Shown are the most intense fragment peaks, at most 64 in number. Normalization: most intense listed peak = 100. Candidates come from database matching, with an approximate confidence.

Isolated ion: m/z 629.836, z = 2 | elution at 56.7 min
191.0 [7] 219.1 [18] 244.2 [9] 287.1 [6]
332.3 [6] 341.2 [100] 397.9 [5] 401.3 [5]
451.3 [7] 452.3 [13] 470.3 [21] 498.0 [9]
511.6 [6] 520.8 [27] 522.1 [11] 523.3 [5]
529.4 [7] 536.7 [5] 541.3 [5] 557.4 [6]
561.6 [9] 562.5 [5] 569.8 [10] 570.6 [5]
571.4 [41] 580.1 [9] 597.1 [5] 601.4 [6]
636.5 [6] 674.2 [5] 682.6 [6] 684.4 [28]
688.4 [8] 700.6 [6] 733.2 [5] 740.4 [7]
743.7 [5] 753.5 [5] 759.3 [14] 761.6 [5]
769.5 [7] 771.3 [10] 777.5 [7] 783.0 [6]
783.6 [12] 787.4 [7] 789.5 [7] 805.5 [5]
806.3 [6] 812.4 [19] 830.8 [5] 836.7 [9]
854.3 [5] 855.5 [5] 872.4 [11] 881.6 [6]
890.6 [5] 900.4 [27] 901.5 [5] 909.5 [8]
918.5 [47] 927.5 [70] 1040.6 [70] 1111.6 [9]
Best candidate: FALS(+27.99)QLTEPPK, probability 0.90
Modifications: formylation on S4
Formula: C58H91N13O18
Bonds covered: 9 of 10
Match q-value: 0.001
Observed mass: 1257.657 Da
Order taken from the database: P10-K11
Assignments:
- y(2), 244.2
- y(3), 341.2
- y(4), 470.3
- y(5), 571.4
- y(6), 684.4
- y(7), 812.4
- y(8), 927.5
- y(9), 1040.6
- y(9)(2+), 520.8
- y(10), 1111.6
- b(2), 219.1
- b(3), 332.3
- b(6), 688.4
- b(7), 789.5
- b(8), 918.5
- y(4)-H2O, 452.3
- y(8)-H2O, 909.5
- b(7)-H2O, 771.3
- b(8)-H2O, 900.4
- a(2), 191.0

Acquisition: The study's record names Mus musculus and Rattus norvegicus. Sample details: method: Orbitrap Elite, nanoLC-MS/MS, CID top-10, positive; genotype: Noelin-1/2/3 triple knockout; treatment: affinity purification with anti-GluA1-4 antibody mix. Enzymatic digestion was performed using trypsin. Ion dissociation was performed by CID. Low-resolution MS/MS; allow 0.5 m/z on fragment masses.